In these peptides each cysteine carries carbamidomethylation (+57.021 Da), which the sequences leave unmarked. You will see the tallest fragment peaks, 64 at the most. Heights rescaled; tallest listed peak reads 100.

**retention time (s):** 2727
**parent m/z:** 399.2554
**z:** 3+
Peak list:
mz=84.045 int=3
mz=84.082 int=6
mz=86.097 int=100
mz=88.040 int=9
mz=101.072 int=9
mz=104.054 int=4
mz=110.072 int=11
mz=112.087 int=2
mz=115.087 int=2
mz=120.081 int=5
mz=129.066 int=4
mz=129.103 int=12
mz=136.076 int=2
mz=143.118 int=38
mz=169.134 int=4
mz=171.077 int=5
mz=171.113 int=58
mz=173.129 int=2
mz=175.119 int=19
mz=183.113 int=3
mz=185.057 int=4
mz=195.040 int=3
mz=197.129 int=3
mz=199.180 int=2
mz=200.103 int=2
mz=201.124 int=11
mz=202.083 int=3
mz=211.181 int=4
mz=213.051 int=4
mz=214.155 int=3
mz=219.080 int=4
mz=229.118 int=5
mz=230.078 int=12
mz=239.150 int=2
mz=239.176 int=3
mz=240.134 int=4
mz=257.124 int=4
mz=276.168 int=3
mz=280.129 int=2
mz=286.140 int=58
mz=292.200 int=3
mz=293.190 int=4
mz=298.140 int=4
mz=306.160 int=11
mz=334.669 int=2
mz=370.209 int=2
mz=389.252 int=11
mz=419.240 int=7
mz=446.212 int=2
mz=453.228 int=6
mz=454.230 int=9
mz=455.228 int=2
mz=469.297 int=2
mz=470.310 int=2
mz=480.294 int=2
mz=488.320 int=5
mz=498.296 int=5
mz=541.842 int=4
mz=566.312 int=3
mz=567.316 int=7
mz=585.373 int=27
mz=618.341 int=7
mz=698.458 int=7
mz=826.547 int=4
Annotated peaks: 175.119 = y(1) +R, 276.168 = y(2) +T, 389.252 = y(3) +L, 488.320 = y(4) +V, 585.373 = y(5) +P, 293.190 = y(5)++, 698.458 = y(6) +L, 826.547 = y(7) +K, 541.842 = y(10)++ +GAQ, 171.113 = b(2) +LG, 370.209 = b(4) +AQ, 470.310 = y(4)-H2O, 469.297 = y(8)-NH3++, 480.294 = b(5)-H2O, 143.118 = a(2), 214.155 = a(3), 129.066 = int(GA), 169.134 = int(PV-CO), 197.129 = int(PV), 200.103 = int(AQ), 257.124 = int(GAQ), 84.045 = immonium Q-NH3, 84.082 = immonium K-NH3, 86.097 = immonium L/I, 101.072 = immonium Q, 112.087 = immonium R-NH3
ID: LGAQKLPVLTR
Probability: 99%
Modified residues: none; Elemental formula: C54H98N16O14; Explained intensity: 57%; Backbone bonds with an ion: 9 of 10; From protein: Large ribosomal subunit protein uL16 (rplP, A1B034); Protein positions: 120-130; Order not shown by the fragments: A3-Q4

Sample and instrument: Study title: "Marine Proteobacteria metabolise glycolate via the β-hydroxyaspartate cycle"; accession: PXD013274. Species sampled: Paracoccus denitrificans PD1222. The sample: strain: PD1222; material: cells; time: mid-exponential phase; extract: SDS lysate, tryptic peptides (SP3). Enzyme: trypsin. Instrument used: Q Exactive.